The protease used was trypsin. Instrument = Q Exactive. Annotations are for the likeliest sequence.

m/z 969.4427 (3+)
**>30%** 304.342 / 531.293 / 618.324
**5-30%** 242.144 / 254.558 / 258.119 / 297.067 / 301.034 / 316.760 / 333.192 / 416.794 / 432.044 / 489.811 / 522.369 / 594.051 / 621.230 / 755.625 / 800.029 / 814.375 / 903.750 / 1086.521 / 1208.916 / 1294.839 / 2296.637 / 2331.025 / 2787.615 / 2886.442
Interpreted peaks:
y4	531.293
y5	618.324
y2	333.192
b11	1086.521
Best hit: MVINALNSGADMYMADFEDSLSPTWK
Probability correct: 60%